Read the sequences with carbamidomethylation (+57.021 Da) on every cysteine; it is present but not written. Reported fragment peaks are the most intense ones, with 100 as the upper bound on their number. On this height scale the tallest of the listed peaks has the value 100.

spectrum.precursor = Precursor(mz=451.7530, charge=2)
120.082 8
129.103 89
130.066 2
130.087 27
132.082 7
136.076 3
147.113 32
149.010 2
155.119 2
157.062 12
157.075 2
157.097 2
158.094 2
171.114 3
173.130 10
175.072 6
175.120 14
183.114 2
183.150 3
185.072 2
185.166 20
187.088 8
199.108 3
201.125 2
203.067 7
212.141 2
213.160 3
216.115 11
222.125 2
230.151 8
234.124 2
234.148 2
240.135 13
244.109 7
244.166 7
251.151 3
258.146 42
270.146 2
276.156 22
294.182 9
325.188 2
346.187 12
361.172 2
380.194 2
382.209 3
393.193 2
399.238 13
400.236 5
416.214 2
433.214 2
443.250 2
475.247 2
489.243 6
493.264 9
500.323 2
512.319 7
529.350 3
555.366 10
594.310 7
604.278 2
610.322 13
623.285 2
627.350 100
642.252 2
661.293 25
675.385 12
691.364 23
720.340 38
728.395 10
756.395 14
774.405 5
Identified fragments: y(1) +K at 147.113, y(2) +E at 276.156, b(3) +RIE at 399.238, b(4) +L at 512.319, b(5) +D at 627.350, b(6) +E at 756.395, y(1)-18 at 129.103, y(1)-17 at 130.087, y(2)-18 at 258.146, y(6)-18 at 728.395, b(3)-17 at 382.209, b(5)-17 at 610.322
Assignment: RIELDEK
How sure: uncertain, 60%
Next best: none
Observed mass: 901.491 Da

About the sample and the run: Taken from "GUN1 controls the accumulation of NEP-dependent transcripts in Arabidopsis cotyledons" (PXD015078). Sample organism: Arabidopsis thaliana. Conditions of this sample: strain: Col-0; genotype: wild type; material: seedlings (cotyledons); treatment: lincomycin; time: 6 days after sowing; extract: soluble protein fraction. The digestion used trypsin. The instrument used was Q Exactive.